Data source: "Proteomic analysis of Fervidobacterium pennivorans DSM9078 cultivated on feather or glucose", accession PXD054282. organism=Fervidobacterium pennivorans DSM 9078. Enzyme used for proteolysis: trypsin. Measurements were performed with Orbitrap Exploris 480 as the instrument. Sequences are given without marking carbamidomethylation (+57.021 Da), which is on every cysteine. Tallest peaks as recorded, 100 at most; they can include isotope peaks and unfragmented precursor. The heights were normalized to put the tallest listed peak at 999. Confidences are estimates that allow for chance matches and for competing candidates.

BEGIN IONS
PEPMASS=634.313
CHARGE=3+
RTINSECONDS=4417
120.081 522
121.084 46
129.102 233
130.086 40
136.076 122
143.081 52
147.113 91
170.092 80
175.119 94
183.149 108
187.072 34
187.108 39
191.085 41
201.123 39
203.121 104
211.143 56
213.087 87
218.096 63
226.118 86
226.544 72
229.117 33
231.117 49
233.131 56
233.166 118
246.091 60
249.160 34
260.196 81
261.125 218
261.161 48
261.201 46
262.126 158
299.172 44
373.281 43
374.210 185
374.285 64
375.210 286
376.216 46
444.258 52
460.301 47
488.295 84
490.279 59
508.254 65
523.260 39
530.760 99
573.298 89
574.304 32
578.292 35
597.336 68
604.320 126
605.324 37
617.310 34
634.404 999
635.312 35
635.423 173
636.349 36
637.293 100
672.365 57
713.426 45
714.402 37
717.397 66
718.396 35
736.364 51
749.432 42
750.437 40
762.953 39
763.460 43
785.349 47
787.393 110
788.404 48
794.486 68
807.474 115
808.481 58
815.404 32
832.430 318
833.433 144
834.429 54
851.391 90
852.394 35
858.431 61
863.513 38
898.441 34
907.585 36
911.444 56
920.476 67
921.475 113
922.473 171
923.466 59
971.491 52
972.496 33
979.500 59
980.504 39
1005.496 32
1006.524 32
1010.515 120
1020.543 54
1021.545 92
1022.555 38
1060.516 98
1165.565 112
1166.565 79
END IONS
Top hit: RGYINLDFADVESVM(+15.99)R
Match confidence: near certain
Modifications: oxidation on M15
Chemical formula: C82H129N23O27S
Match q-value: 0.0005
Taxon: Fervidobacterium pennivorans
Neutral mass: 1899.917 Da
Stretches of unproven order: R1-I4, S13-M15
Fragment ions: y1 175.119, y4 508.254, y5 637.293, y6 736.364, y7 851.391, b4 490.279, b5 604.320, b6 717.397, b7 832.430, b8 979.500, b10 1165.565, y4-64 444.258, y5-64 573.298, y6-64 672.365, y7-64 787.393, y8-64 858.431, y9-64 1005.496, b7-17 815.404, imm. F 120.081, imm. Y 136.076, imm. F isotope 121.084, y5-64 isotope 574.304, b5 isotope 605.324, b6 isotope 718.396, b7 isotope 833.433, y7 isotope 852.394, b8 isotope 980.504, b10 isotope 1166.565